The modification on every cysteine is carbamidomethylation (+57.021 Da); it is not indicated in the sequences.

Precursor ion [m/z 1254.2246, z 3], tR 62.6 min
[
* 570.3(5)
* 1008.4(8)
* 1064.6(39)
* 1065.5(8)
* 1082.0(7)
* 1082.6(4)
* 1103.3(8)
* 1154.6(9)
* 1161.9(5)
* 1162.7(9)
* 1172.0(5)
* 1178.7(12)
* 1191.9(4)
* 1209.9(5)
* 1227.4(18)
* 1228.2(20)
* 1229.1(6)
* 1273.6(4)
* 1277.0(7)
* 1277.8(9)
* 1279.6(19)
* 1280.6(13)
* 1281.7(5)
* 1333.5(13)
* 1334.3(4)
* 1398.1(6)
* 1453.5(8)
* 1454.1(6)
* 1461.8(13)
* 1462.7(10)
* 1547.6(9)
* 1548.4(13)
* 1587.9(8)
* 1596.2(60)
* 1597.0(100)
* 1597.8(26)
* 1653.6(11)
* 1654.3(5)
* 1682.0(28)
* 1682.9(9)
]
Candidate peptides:
- VEAVGNPGDQQIVMCFGN[+0.9840]CAPHVPQSTYYMMMK (55%)
- VEAVGNPGDQQIVMCFGNCAPHVPQ[+0.9840]STYYMMMK (15%)
The fragments leave the site open.
Observed mass: 3759.652 Da
What each peak is (best match): y27^2 (1596.2); y27^3 (1064.6); y29^2 (1682.0); y10 (1279.6); y20^2 (1227.4); y10 M+1 (1280.6); y24^2 (1461.8); y22^2 (1333.5); y28^2 (1653.6); y26^2 (1547.6); y30^3 (1154.6); y17^2 (1008.4); y21^2 (1277.0); y18^2 (1082.0); b6 (570.3); y19^2 (1161.9); b22^2 (1191.9)

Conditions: The analysed material came from Trypanosoma brucei brucei TREU927. Conditions of this sample: strain: TREU927; material: affinity-purified mitoribosomal small subunit assembly intermediate. The enzyme used for digestion was trypsin. Measured on LTQ Orbitrap Elite. Fragments were measured at unit resolution, so match them within 0.5 m/z.